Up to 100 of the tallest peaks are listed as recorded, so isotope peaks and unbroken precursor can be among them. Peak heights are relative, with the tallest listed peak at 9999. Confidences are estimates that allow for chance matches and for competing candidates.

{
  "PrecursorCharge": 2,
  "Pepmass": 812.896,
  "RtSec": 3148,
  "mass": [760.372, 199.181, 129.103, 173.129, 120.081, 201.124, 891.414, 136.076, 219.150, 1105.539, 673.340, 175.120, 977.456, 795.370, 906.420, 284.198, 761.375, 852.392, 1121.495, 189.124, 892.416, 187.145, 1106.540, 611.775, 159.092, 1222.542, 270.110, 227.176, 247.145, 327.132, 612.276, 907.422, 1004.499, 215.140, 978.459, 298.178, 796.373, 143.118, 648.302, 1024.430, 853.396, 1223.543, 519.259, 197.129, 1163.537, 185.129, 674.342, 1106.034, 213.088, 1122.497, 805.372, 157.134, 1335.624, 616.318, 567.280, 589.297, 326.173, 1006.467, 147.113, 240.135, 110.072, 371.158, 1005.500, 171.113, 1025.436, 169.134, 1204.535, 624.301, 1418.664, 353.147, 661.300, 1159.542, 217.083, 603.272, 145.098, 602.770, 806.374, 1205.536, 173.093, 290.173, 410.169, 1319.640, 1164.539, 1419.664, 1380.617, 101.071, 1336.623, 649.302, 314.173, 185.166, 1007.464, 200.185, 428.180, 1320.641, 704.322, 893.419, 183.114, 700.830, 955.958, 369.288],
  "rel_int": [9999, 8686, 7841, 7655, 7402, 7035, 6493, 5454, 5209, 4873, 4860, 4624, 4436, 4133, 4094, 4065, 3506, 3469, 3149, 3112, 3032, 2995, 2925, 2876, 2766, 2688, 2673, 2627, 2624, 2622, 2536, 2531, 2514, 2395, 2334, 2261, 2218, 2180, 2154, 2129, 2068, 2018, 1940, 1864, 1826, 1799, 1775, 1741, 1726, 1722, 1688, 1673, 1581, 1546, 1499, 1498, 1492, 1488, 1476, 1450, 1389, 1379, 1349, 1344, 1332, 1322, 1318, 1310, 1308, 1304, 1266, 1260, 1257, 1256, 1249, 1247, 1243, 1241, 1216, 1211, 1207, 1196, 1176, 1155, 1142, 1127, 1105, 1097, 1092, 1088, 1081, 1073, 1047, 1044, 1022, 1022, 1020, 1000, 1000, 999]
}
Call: KQFDEFGPGDTITVA [0.99]
Modifications: none; Formula: C73H109N17O25; Cleavages seen: 9 of 14; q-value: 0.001; Order taken from the database: K1-D4, P8-G9, V14-A15
Ions assigned:
ion	m/z
y2	189.124
y3	290.173
b4	519.259
b5	648.302
b6	795.370
b7	852.392
b9	1006.467
b10	1121.495
b11	1222.542
b11^2	611.775
b12	1335.624
y2-H2O	171.113
b2-NH3	240.135
b11-H2O	1204.535
b11-H2O^2	602.770
b13-H2O	1418.664
imm Q	101.071
imm F	120.081
b11-H2O^2 iso1	603.272
b11^2 iso1	612.276
b5 iso1	649.302
b6 iso1	796.373
b7 iso1	853.396
b9 iso1	1007.464
b10 iso1	1122.497
b11-H2O iso1	1205.536
b11 iso1	1223.543
b12 iso1	1336.623
b13-H2O iso1	1419.664

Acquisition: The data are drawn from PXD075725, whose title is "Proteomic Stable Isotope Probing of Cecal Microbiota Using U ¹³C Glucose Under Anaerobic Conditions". Sample details: organism: mouse cecal microbiota; treatment: 100% U-13C glucose labelling; medium: deoxygenated M9 medium with 0.3 g/L sodium thioglycolate; setting: anaerobic incubation. Protease: trypsin. The mass spectrometer used was Orbitrap Fusion Lumos, with HCD as the fragmentation method.